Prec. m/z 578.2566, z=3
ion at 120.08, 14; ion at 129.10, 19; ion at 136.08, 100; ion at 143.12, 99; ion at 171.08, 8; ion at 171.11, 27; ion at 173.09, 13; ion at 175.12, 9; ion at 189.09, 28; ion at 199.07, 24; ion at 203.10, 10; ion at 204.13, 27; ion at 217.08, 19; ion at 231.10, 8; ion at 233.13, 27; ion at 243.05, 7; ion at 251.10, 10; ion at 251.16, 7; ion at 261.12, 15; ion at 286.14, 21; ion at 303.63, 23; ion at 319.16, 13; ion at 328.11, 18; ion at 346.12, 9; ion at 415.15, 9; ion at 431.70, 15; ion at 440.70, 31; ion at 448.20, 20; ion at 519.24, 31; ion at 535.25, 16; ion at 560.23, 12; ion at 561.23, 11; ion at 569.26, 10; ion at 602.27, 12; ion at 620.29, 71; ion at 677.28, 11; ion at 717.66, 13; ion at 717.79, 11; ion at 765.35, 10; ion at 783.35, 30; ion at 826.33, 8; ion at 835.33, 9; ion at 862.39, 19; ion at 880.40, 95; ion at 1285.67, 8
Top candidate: GIDTESSYPYTAEDGK
Est. probability: 0.99
Matched intensity: 80%
Bond coverage: 9 of 15
Measured neutral mass: 1731.748 Da
Peak annotations: 204.13: y2 | 319.16: y3 | 448.20: y4 | 519.24: y5 | 620.29: y6 | 783.35: y7 | 880.40: y8 | 440.70: y8(2+) | 171.11: b2 | 286.14: b3 | 129.10: y1-H2O | 602.27: y6-H2O | 862.39: y8-H2O | 431.70: y8-H2O(2+) | 143.12: a2 | 173.09: TA internal | 189.09: DT-CO internal | 199.07: DT-H2O internal | 203.10: TE-CO internal | 217.08: DT internal | 231.10: TE internal | 233.13: YP-CO internal | 251.10: SY internal | 261.12: YP internal | 328.11: DTE-H2O internal | 346.12: DTE internal | 136.08: Imm-Y

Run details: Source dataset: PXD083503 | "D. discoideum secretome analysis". Organism: Dictyostelium discoideum. The digesting enzyme was trypsin. The instrument was Q Exactive.